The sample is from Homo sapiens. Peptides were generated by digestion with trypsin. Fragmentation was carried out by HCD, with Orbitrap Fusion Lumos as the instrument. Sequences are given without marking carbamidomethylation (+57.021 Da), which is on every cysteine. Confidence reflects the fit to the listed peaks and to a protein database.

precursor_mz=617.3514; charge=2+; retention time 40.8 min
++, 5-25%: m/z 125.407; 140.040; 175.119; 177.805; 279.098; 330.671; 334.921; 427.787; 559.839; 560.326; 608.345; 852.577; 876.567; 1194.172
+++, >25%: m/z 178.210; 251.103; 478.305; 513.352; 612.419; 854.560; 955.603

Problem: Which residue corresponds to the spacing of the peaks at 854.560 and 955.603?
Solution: The gap equals 101.043 and corresponds to threonine (T), which has a residue mass of 101.048.

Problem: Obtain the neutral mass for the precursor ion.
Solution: The value is 1232.688 Da, the product of (m/z − 1.00728) and 2.

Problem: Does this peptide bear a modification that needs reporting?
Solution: Yes. Mods: a diglycine remnant of ubiquitin on K4.

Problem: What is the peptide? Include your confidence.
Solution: DYTK[+114.0429]VPIKR, very high

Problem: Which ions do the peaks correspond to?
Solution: 175.119 -> y1+; 513.352 -> y4+; 612.419 -> y5+; 854.560 -> y6+; 427.787 -> y6++; 955.603 -> y7+; 478.305 -> y7++; 559.839 -> y8++; 279.098 -> b2+; 251.103 -> a2+; 608.345 -> precursor-H2O++